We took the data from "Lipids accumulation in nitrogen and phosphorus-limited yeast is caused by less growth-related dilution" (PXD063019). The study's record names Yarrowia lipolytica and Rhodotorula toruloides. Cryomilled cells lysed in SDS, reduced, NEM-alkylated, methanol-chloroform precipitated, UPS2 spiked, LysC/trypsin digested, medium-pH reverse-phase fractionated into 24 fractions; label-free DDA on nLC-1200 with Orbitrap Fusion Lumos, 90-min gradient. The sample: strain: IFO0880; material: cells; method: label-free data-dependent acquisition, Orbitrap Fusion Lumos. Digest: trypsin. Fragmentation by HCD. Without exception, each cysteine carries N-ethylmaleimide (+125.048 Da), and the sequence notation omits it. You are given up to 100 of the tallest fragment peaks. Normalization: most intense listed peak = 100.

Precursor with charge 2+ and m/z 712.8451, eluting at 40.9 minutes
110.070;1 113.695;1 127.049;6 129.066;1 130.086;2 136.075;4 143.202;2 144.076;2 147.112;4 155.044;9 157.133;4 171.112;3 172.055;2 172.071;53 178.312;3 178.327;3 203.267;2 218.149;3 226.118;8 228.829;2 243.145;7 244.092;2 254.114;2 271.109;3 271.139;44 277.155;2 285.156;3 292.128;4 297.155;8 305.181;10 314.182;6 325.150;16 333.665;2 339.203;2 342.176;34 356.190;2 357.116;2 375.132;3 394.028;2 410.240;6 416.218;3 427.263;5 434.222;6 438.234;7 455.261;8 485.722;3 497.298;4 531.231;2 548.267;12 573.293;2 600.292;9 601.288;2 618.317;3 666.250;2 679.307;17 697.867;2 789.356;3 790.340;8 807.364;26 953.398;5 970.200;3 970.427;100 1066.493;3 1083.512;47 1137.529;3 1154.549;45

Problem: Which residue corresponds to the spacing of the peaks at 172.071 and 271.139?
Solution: The gap is 99.068, which matches valine (V), residue mass 99.068.

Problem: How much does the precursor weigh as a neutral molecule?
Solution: Applying (m/z − 1.00728) × 2 yields 1423.676 Da.

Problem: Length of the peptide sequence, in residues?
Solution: 13 residues in total.

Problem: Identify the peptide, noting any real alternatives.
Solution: GNVAIYQMNESAK
Confidence: 0.99

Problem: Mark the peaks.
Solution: 147.112 [y1], 218.149 [y2], 305.181 [y3], 434.222 [y4], 548.267 [y5], 679.307 [y6], 807.364 [y7], 970.427 [y8], 485.722 [y8++], 1083.512 [y9], 1154.549 [y10], 172.071 [b2], 271.139 [b3], 342.176 [b4], 455.261 [b5], 618.317 [b6], 130.086 [y1-NH3], 416.218 [y4-H2O], 789.356 [y7-H2O], 790.340 [y7-NH3], 953.398 [y8-NH3], 1066.493 [y9-NH3], 1137.529 [y10-NH3], 155.044 [b2-NH3], 254.114 [b3-NH3], 325.150 [b4-NH3], 438.234 [b5-NH3], 144.076 [a2], 243.145 [a3], 314.182 [a4], 427.263 [a5], 171.112 [int(VA)], 244.092 [int(NE)], 277.155 [int(IY)], 285.156 [int(NVA)], 292.128 [int(YQ)], 375.132 [int(MNE)], 136.075 [imm Y]

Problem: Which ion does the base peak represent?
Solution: The identity of the m/z 970.427 peak is y8: the last 8 residues (YQMNESAK), charge 1+.

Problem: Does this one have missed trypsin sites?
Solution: It has none.

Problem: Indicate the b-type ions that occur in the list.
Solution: b2, b3, b4, b5 and b6.

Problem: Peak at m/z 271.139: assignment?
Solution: m/z 271.139 corresponds to b3, i.e. the first 3 residues (GNV), charge 1+.